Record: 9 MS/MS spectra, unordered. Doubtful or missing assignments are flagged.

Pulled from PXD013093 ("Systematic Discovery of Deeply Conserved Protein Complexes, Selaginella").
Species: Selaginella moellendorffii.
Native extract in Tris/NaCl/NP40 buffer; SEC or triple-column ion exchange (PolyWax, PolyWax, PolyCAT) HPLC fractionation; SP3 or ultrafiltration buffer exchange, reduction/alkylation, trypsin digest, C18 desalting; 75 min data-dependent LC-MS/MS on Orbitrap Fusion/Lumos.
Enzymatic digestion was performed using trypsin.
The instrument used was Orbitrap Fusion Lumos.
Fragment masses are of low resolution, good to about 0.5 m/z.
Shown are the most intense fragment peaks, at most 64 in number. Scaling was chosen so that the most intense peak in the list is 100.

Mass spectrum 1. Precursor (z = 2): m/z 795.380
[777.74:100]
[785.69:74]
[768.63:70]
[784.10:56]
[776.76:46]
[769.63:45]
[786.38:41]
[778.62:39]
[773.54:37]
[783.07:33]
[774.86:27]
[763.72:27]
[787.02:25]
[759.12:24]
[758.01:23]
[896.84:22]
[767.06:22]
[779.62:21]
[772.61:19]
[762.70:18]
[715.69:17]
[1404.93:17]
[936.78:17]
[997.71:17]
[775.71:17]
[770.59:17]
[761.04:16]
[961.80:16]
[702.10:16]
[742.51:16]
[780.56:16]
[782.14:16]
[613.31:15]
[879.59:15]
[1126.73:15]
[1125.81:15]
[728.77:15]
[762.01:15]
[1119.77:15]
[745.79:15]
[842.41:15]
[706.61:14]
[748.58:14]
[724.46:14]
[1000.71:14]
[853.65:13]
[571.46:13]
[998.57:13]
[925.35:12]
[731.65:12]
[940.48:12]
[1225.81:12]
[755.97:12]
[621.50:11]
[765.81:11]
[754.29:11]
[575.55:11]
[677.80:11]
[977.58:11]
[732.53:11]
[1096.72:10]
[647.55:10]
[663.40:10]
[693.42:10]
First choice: GKDYQTQFQFGNR as its M+1 isotope (99%)
Peak identities:
mz,ion
575.55,b5-NH3
621.50,y5
693.42,b6
768.63,y6
769.63,y6 isotope
785.69,p-H2O++
879.59,y7-NH3
997.71,y8
998.57,y8 isotope
1096.72,b9
1125.81,y9
1225.81,b10-H2O

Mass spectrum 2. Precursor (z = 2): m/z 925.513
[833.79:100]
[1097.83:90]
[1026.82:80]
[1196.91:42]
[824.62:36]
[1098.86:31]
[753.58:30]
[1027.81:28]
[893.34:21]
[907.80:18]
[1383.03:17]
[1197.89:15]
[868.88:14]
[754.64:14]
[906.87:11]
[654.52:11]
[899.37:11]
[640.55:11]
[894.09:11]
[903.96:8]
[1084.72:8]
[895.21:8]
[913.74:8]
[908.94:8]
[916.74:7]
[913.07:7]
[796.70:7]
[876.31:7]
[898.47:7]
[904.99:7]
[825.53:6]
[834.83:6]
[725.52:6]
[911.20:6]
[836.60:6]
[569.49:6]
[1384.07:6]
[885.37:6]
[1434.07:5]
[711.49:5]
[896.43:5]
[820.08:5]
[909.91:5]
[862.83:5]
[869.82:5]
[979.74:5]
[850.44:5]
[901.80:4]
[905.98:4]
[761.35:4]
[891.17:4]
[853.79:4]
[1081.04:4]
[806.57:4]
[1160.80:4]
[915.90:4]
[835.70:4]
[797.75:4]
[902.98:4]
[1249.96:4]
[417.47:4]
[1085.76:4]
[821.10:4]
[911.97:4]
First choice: IAPDAWVAPNATLIGNVK (85%)
Peak identities:
mz,ion
417.47,y4
654.52,b6
725.52,a7
753.58,b7
754.64,b7 isotope
796.70,a8
806.57,b8-H2O
824.62,b8
825.53,b8 isotope
833.79,y16++
916.74,p-H2O++
1026.82,y10
1027.81,y10 isotope
1097.83,y11
1098.86,y11 isotope
1196.91,y12
1197.89,y12 isotope
1383.03,y13
1384.07,y13 isotope
1434.07,b14

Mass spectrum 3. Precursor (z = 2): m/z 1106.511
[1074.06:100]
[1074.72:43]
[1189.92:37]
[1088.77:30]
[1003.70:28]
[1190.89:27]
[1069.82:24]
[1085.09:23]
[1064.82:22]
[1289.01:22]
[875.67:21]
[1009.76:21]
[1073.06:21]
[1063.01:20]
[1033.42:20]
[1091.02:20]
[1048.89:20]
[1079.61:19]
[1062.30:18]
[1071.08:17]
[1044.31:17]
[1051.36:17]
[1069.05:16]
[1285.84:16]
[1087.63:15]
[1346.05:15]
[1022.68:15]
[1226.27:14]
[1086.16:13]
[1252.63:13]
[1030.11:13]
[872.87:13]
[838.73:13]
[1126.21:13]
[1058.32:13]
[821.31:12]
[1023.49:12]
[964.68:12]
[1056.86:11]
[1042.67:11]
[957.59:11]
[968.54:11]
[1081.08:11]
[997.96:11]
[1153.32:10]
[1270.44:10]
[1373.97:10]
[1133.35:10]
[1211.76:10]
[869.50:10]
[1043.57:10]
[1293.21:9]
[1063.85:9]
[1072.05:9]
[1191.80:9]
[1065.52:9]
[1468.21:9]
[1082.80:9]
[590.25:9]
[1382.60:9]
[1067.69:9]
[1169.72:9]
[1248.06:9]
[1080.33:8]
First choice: M(ox)PEGFDTQVGEQGTQLSGGQK as its M+2 isotope (50%)
Peak identities:
mz,ion
875.67,y9
1003.70,y10 or b9-H2O
1189.92,y12
1190.89,y12 isotope
1289.01,y13

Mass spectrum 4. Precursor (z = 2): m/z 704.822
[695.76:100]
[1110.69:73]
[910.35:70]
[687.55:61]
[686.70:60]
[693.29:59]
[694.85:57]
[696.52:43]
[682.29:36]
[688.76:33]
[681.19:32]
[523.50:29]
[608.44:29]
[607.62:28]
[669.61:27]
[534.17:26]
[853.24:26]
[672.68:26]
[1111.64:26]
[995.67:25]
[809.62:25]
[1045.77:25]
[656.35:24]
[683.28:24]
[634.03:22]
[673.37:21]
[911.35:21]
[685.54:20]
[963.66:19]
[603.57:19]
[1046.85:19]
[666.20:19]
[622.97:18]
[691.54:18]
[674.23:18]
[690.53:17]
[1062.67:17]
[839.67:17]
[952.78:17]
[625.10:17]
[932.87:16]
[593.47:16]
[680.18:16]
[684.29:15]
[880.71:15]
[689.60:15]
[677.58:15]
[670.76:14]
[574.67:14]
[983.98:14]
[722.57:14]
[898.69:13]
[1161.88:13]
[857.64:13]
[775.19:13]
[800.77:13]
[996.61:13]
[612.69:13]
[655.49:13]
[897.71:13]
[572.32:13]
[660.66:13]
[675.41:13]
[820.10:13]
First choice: AAGVDDASEW(diox)LSR (85%)
Peak identities:
mz,ion
593.47,y4
669.61,y12++ or b8-H2O
687.55,b8
695.76,p-H2O++
722.57,y5
809.62,y6
880.71,y7
995.67,y8
996.61,y8 isotope
1110.69,y9
1111.64,y9 isotope

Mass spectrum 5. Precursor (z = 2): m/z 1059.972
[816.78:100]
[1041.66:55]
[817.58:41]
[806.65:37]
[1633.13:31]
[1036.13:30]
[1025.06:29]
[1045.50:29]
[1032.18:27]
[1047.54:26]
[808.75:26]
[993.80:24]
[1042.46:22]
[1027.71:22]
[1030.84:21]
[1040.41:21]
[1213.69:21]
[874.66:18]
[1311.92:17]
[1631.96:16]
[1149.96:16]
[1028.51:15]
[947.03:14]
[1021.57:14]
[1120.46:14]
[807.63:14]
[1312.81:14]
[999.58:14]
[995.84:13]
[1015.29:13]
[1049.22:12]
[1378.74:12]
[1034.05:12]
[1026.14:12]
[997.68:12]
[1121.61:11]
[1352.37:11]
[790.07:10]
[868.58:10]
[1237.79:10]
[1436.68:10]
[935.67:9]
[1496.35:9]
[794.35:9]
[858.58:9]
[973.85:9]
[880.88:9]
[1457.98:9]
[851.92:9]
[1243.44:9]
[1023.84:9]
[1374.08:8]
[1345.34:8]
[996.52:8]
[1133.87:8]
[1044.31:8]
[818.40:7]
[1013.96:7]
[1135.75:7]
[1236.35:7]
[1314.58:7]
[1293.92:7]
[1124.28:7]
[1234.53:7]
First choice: not identified

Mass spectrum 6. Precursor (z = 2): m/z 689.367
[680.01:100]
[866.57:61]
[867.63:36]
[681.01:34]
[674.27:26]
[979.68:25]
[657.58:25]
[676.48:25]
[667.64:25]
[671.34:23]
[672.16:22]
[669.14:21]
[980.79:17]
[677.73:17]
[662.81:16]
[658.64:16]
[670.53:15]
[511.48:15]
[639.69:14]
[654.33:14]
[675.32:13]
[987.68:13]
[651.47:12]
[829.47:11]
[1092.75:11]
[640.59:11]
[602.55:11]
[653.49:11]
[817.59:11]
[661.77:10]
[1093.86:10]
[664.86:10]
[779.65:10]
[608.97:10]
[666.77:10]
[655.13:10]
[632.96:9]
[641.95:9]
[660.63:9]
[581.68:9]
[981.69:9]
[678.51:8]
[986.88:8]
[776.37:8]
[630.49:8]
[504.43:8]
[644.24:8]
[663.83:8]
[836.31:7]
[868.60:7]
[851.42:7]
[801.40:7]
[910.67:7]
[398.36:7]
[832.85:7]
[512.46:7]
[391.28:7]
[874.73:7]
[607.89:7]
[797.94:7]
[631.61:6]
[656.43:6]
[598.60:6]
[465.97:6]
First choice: VGQIISQM(ox)LSER as its M+1 isotope (99%)
Peak identities:
mz,ion
391.28,y3
398.36,b4
504.43,y4
511.48,b5
512.46,b5 isotope
598.60,b6
639.69,y11++
651.47,y5
680.01,p-H2O++
779.65,y6
866.57,y7
867.63,y7 isotope
979.68,y8
980.79,y8 isotope
1092.75,y9

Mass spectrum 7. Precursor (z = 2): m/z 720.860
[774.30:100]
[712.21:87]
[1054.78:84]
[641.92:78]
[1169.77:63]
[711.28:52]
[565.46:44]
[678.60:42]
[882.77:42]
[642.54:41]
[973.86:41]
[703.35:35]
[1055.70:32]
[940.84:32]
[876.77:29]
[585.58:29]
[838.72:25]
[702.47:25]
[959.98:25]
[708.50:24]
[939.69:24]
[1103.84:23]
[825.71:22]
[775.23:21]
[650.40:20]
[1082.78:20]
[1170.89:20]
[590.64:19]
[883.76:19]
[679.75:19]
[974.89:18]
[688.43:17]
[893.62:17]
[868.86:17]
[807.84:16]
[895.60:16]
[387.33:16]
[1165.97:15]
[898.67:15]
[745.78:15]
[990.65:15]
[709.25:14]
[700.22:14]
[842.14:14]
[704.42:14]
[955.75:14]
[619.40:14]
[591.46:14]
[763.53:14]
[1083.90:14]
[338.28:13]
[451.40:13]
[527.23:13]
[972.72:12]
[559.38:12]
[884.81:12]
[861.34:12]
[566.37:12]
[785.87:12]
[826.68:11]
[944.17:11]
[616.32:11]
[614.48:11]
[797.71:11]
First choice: SALDN(deam)GGFLNLYR (98%)
Peak identities:
mz,ion
338.28,y2
387.33,b4
451.40,y3
559.38,b6
565.46,y4
566.37,y4 isotope
585.58,y10++
641.92,y11++
678.60,y5
679.75,y5 isotope
712.21,p-H2O++
763.53,b8
825.71,y6
826.68,y6 isotope
876.77,b9
882.77,y7
883.76,y7 isotope
939.69,y8
972.72,b10-H2O
990.65,b10
1054.78,y9
1055.70,y9 isotope
1103.84,b11
1169.77,y10
1170.89,y10 isotope

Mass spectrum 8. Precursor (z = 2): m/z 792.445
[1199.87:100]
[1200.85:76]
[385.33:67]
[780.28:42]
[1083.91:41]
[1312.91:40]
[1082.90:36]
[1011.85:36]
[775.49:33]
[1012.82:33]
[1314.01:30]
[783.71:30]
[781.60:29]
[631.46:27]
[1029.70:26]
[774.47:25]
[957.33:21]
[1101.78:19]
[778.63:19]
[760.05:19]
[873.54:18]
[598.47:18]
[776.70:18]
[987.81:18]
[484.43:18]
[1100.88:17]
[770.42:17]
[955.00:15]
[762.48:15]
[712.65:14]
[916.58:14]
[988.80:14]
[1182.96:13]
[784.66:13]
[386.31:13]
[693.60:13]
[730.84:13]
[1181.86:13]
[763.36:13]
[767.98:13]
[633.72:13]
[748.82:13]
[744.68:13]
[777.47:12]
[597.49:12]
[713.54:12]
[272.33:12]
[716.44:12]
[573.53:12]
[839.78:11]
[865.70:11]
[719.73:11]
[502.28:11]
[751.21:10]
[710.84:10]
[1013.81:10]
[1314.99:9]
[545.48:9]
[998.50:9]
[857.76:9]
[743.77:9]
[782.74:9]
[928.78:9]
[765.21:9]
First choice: LAW(diox)VAGDELLVLPR (80%)
Peak identities:
mz,ion
272.33,y2
385.33,y3
386.31,y3 isotope
484.43,y4 or b4-H2O
502.28,b4
545.48,a5
573.53,b5
597.49,y5
693.60,y6-NH3
710.84,y6
783.71,p-H2O++
839.78,y7
955.00,y8
987.81,b9
1011.85,y9
1082.90,y10
1100.88,b10
1181.86,y11 or b11-H2O
1199.87,b11
1200.85,b11 isotope
1312.91,b12
1314.01,b12 isotope

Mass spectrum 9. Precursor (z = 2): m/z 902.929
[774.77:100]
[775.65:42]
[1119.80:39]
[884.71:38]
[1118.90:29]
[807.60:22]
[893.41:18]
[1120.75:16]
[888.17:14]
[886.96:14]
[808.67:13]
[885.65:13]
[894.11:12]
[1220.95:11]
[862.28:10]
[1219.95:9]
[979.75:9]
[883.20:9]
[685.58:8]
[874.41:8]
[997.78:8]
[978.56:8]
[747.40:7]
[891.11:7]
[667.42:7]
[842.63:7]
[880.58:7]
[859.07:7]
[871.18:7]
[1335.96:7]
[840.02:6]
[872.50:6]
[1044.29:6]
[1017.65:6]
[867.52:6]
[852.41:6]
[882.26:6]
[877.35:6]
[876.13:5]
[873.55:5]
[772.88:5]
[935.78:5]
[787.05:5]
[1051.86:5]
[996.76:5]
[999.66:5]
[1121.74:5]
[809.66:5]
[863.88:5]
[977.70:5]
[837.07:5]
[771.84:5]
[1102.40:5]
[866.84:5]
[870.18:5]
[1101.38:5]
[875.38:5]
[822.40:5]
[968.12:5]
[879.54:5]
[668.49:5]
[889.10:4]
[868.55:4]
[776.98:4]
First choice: FYGTDTPLTPEAEAYK as its M+2 isotope (30%)
Peak identities:
mz,ion
685.58,b6
807.60,y7
808.67,y7 isotope
893.41,p-H2O++
996.76,b9
1118.90,y10
1219.95,y11